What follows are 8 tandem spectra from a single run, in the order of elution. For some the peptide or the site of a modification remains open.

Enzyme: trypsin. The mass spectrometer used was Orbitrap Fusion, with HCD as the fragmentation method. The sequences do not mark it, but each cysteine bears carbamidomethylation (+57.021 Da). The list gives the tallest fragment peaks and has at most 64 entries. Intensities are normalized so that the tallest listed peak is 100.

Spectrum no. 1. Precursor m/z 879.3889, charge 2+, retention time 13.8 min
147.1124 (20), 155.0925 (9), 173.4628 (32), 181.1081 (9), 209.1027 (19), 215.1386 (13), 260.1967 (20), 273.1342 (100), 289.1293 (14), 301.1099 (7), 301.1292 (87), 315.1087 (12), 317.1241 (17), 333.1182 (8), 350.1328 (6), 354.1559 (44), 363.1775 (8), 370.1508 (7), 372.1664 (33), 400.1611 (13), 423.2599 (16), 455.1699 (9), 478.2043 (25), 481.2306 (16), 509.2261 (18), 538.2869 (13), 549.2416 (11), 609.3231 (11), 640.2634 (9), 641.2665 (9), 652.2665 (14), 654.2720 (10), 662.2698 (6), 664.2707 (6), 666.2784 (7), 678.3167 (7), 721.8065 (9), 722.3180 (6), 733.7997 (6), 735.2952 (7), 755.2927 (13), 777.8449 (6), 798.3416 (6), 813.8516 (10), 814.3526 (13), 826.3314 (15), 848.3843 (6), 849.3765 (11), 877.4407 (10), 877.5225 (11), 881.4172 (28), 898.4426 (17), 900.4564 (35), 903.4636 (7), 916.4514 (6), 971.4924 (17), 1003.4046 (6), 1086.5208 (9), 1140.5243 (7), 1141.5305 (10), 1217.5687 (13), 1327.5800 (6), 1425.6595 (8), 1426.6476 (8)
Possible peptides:
* HYAH(ox)M(ox)DAPGHADYIK (prob. 35%)
* HYAHMDAP(ox)GH(ox)ADYIK (prob. 30%)
* other (prob. 35%)
Fragment matches (best match): 147.1124 [y1], 181.1081 [internal-HA-CO], 209.1027 [internal-HA], 260.1967 [y2], 273.1342 [a2], 301.1292 [b2], 350.1328 [internal-ADY], 354.1559 [b3-H2O], 363.1775 [internal-APGH], 372.1664 [b3], 423.2599 [y3], 478.2043 [internal-PGHAD], 538.2869 [y4], 609.3231 [y5], 641.2665 [internal-PGHADY], 900.4564 [y8], 971.4924 [y9], 1086.5208 [y10]

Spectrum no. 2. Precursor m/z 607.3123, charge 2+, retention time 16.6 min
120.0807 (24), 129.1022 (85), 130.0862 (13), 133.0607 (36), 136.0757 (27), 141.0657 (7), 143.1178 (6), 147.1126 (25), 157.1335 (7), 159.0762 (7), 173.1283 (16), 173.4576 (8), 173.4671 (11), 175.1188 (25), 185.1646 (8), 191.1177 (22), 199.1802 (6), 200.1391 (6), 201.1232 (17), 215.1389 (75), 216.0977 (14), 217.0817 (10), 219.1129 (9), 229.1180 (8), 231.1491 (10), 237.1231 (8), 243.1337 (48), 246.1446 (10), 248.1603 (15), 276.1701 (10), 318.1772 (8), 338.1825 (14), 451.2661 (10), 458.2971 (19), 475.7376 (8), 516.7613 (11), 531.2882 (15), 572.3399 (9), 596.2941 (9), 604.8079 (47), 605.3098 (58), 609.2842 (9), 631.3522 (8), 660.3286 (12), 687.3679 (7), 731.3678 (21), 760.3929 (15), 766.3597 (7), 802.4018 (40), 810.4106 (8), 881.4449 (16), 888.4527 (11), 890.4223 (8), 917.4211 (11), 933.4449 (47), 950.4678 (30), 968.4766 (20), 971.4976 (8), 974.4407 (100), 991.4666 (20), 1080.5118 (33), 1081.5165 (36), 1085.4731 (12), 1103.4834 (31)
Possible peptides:
* ISHISTGGGASLN (prob. 90%)
Modified residues: none
Chemical formula: C50H84N16O19
Explained intensity: 15%
Backbone bonds with an ion: 7 of 12
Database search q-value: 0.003
Fragment matches: 133.0607 [y1], 173.1283 [a2], 201.1232 [b2], 229.1180 [y2-NH3], 246.1446 [y2], 338.1825 [b3], 451.2661 [b4], 475.7376 [b11-H2O 2+], 810.4106 [b9], 881.4449 [b10], 950.4678 [b11-H2O], 968.4766 [b11]

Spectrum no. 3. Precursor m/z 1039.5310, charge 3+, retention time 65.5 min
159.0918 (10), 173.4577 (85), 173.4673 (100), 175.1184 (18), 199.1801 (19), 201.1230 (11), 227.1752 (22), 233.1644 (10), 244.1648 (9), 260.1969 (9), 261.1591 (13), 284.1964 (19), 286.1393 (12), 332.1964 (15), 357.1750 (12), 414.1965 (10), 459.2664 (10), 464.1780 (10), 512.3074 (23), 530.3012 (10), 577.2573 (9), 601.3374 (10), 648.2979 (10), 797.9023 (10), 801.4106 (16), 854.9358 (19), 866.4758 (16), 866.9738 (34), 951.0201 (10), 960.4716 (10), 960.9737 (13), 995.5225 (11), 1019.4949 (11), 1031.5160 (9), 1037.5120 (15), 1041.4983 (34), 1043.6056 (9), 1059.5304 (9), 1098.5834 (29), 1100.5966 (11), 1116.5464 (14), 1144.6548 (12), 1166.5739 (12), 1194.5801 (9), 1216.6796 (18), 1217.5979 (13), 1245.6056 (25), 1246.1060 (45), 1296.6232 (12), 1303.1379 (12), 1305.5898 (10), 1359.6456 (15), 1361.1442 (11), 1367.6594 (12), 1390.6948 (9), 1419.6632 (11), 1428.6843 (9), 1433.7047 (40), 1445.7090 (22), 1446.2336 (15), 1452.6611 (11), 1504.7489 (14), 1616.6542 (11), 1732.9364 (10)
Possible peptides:
* IIGIDLGTTN(deam)SCVAVMEGGKPTVIANAEGAR as its M+1 isotope (prob. 85%)
* other (prob. 15%)
Modified residues: deamidation on N10
Chemical formula: C131H223N37O46S2
Explained intensity: 20%
Backbone bonds with an ion: 9 of 30
Fragment matches: 175.1184 [y1], 199.1801 [a2], 227.1752 [b2], 284.1964 [b3], 512.3074 [b5], 801.4106 [y8], 1098.5834 [y11], 1116.5464 [y22 2+], 1217.5979 [y24 2+], 1246.1060 [y25 2+]

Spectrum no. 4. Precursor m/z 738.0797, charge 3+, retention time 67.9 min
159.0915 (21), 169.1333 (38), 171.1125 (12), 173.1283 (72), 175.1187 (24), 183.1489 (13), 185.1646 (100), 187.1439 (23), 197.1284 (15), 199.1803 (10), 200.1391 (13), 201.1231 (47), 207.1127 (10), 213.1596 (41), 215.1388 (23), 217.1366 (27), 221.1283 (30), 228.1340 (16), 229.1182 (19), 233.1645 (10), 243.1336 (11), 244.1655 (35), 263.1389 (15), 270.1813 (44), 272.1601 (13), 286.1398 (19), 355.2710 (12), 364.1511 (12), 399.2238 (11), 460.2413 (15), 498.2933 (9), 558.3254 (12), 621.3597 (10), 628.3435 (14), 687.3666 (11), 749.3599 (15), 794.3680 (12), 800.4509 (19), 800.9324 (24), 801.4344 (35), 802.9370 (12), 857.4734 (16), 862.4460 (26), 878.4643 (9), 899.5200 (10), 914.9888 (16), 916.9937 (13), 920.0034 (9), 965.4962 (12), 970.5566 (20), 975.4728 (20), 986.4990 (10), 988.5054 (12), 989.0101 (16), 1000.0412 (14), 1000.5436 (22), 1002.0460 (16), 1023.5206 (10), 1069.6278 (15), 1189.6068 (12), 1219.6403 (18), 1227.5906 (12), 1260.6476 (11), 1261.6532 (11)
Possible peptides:
* VIGIDLGTTNSAVAVLEGKEPK as its M+1 isotope (prob. 99%)
Modified residues: none
Chemical formula: C97H167N25O33
Explained intensity: 39%
Backbone bonds with an ion: 12 of 21
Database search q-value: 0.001
Fragment matches: 185.1646 [a2], 213.1596 [b2], 244.1655 [y2], 270.1813 [b3], 272.1601 [internal-LGT], 286.1398 [internal-GID], 399.2238 [internal-IGID], 498.2933 [b5], 558.3254 [y5], 687.3666 [y6], 800.4509 [y7], 800.9324 [y16 2+], 801.4344 [y16 2+ isotope], 857.4734 [y17 2+], 899.5200 [y8], 914.9888 [y18 2+], 970.5566 [y9], 1000.0412 [y20 2+], 1000.5436 [y20 2+ isotope], 1069.6278 [y10]

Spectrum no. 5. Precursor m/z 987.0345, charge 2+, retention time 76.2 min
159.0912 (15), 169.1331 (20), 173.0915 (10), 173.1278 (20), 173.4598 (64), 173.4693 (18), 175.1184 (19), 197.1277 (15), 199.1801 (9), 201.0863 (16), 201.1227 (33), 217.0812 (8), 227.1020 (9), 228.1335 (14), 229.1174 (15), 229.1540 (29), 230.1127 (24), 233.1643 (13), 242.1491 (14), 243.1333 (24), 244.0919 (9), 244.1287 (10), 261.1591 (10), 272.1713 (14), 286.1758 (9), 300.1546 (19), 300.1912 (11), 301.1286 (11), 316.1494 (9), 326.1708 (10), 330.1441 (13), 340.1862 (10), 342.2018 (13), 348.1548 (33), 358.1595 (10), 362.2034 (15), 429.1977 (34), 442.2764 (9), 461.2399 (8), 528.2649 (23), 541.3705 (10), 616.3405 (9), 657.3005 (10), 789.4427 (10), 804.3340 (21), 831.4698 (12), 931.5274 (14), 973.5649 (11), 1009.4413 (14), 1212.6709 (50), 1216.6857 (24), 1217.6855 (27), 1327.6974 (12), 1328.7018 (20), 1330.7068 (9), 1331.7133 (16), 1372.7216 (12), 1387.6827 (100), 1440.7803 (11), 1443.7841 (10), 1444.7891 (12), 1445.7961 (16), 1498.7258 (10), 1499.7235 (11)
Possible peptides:
* TVVWNGPMGVFENPILAK as its M+1 isotope (prob. 35%)
* TVVWN(deam)GPMGVFENPILAK (prob. 15%)
* ADIEVLDDEAVLFKGLPK as its M+1 isotope (prob. 10%)
* other (prob. 40%)
Fragment matches (best match): 159.0912 [W immonium], 173.1278 [a2], 201.1227 [b2], 300.1912 [b3], 541.3705 [y5], 931.5274 [y8], 1372.7216 [y13]

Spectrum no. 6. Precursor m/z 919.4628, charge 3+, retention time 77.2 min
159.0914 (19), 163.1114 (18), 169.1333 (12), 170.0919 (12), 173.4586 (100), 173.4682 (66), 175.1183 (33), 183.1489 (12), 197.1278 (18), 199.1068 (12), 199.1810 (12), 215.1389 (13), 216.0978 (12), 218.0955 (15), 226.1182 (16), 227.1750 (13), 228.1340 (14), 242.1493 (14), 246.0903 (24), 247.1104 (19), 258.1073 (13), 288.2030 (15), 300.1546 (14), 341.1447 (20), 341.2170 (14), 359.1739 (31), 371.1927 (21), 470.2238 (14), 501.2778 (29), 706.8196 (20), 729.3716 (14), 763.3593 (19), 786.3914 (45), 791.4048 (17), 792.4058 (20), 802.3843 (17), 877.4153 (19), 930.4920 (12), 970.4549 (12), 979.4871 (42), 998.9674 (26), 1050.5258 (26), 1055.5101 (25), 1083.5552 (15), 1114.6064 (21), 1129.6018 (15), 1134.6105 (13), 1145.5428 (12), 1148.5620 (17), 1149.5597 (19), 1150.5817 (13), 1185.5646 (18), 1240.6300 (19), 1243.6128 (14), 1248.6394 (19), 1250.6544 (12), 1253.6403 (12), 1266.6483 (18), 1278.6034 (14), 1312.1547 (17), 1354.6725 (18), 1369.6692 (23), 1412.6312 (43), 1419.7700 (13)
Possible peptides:
* NMITGAAQMDGAILLVSAPDGPMPQTR as its M+1 isotope (prob. 55%)
* other (prob. 45%)
Fragment matches: 175.1183 [y1], 218.0955 [a2], 246.0903 [b2], 359.1739 [b3], 501.2778 [y4], 729.3716 [y6], 786.3914 [y7], 1148.5620 [y23 2+], 1312.1547 [y26-H2O 2+], 1369.6692 [b14-H2O]

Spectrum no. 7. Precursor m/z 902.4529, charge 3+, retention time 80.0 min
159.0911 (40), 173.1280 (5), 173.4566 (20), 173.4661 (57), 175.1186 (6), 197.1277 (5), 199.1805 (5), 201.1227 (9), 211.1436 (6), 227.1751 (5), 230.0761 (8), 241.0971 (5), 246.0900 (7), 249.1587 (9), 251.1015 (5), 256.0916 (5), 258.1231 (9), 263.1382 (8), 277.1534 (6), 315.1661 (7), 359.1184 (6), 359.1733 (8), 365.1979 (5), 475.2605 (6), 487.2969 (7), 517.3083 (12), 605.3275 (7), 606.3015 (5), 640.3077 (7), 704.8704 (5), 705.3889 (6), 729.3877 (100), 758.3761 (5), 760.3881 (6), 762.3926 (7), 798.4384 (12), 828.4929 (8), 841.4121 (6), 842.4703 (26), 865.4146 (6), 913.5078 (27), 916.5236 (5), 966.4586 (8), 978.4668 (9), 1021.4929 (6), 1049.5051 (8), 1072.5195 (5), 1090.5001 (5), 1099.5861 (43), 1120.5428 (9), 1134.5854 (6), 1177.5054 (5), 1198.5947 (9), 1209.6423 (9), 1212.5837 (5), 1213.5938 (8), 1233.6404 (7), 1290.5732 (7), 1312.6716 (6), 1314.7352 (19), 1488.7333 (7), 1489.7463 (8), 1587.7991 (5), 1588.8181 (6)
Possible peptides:
* NMITGAAQMDAGILVVAATDGVMAQTR (prob. 55%)
* NMITGAAQMDGAILVVAATDGVMAQTR (prob. 35%)
Fragment matches (best match): 175.1186 [y1], 246.0900 [b2], 359.1733 [b3], 475.2605 [y4], 606.3015 [y5], 762.3926 [y7], 978.4668 [y9], 1049.5051 [y10], 1120.5428 [y11]

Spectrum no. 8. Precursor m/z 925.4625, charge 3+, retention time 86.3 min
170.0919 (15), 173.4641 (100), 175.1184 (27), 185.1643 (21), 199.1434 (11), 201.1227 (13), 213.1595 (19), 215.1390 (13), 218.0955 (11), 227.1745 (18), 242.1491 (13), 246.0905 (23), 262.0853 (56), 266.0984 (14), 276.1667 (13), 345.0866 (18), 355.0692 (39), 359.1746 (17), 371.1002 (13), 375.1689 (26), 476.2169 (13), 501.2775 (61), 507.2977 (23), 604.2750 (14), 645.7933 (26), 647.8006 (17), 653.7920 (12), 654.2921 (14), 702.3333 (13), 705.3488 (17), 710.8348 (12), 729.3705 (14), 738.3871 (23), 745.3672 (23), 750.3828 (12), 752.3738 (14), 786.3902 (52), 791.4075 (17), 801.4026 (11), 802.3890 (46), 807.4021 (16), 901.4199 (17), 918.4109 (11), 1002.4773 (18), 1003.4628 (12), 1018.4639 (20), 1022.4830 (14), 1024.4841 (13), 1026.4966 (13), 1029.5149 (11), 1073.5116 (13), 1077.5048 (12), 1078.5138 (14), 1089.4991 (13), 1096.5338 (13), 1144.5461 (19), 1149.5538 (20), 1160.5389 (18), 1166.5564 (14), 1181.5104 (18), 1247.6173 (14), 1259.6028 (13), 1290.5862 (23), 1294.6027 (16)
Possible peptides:
* NM(ox)ITGAAQMDGAILLVSAPDGPMPQTR as its M+3 isotope (prob. 90%)
Modified residues: oxidation on M2
Chemical formula: C116H195N33O39S3
Explained intensity: 26%
Backbone bonds with an ion: 11 of 26
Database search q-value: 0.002
Fragment matches: 175.1184 [y1], 242.1491 [internal-GAI], 262.0853 [b2], 276.1667 [y2], 375.1689 [b3], 476.2169 [b4], 501.2775 [y4], 604.2750 [b6], 729.3705 [y6], 786.3902 [y7], 901.4199 [y8], 1290.5862 [b13]